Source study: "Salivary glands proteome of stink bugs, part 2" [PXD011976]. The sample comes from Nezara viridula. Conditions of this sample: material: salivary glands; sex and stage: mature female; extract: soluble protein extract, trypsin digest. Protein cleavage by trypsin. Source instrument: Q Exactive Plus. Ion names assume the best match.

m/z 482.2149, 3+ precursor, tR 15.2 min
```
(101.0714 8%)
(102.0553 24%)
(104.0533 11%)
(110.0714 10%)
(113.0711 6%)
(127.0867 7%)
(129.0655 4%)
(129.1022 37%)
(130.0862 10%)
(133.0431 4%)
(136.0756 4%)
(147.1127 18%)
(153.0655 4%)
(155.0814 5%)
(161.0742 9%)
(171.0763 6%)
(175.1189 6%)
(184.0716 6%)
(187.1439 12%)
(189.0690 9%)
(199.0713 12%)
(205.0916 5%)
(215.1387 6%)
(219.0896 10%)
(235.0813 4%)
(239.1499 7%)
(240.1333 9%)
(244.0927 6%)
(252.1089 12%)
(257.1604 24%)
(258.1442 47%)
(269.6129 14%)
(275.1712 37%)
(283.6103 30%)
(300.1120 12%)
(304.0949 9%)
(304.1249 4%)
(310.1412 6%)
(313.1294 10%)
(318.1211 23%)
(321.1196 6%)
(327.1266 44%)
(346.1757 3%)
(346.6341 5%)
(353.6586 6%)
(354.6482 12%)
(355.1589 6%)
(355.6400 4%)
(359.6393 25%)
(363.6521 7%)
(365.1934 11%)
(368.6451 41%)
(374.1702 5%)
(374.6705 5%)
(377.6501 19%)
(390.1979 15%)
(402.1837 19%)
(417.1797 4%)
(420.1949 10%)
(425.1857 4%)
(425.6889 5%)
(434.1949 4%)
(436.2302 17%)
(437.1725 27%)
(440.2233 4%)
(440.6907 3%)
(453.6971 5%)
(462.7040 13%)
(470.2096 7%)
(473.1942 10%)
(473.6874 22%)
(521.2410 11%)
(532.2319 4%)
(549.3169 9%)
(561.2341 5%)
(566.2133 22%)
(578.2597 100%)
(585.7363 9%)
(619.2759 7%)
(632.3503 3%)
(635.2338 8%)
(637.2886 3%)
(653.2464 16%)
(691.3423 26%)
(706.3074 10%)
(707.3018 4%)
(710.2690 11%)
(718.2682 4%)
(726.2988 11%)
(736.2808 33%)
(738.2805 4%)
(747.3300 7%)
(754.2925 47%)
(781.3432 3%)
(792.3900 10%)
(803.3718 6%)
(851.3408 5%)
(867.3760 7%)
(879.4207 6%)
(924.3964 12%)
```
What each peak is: 101.0714 = imm. Q, 102.0553 = imm. E, 104.0533 = imm. M, 110.0714 = imm. H, 129.1022 = y1-H2O, 130.0862 = y1-NH3, 147.1127 = y1, 161.0742 = internal GM-CO, 187.1439 = internal TL-CO, 189.0690 = internal GM, 215.1387 = internal TL, 219.0896 = b3(2+), 244.0927 = internal DQ, 257.1604 = y2-H2O, 258.1442 = y2-NH3, 275.1712 = y2, 283.6103 = b4(2+), 300.1120 = b2, 304.0949 = internal GMD, 318.1211 = b5-H2O(2+), 327.1266 = b5(2+), 346.1757 = y6(2+), 368.6451 = b6-H2O(2+), 377.6501 = b6(2+), 390.1979 = y3, 417.1797 = internal LGMD, 425.1857 = b7-H2O(2+), 434.1949 = b7(2+), 437.1725 = b3, 453.6971 = b8-H2O(2+), 462.7040 = b8(2+), 521.2410 = y4, 561.2341 = y5-NH3, 566.2133 = b4, 578.2597 = y5, 585.7363 = b10(2+), 635.2338 = b5-H2O, 653.2464 = b5, 691.3423 = y6, 726.2988 = a6, 736.2808 = b6-H2O, 754.2925 = b6, 792.3900 = y7, 867.3760 = b7, 879.4207 = y8, 924.3964 = b8
Best hit: C[Pyro-carbamidomethyl]RHESTLGMDQK (likely)